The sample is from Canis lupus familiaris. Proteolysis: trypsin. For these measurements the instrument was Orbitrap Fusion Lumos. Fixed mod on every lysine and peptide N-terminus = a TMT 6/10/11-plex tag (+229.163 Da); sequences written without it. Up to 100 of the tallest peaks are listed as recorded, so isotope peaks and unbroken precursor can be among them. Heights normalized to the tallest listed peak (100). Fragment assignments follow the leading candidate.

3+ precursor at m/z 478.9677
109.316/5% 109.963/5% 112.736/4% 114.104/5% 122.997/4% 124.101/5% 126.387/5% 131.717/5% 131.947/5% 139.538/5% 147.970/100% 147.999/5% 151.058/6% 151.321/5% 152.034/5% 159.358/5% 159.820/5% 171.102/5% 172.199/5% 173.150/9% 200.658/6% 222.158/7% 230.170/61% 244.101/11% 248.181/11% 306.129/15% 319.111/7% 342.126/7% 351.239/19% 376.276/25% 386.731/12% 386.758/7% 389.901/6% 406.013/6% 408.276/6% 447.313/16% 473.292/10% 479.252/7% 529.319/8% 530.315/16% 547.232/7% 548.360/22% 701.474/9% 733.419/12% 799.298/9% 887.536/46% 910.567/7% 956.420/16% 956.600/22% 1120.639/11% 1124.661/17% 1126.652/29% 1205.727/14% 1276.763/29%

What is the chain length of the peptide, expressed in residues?
It contains 7 residues.

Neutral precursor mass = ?
First m/z − 1.00728, then × 3: 1433.881 Da.

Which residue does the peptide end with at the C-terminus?
Lysine [K].

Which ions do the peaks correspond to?
y1 +K = 376.276, y2 +A = 447.313, y3 +T = 548.360, b2 +KN = 701.474, b2^2 = 351.239, b3^2 +A = 386.758, b4 +D = 887.536, b6^2 +TA = 530.315, parent-NH3^3 = 473.292, cleaved tag = 230.170

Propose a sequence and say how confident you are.
KNADTAK (prob. 0.95)

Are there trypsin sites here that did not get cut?
The chain stayed uncut after K1, which makes 1.

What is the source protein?
Huntingtin-interacting protein 1-related protein (HIP1R, A0A8I3S1K9), residues 467 to 473; number of other genes with the same peptide: 2.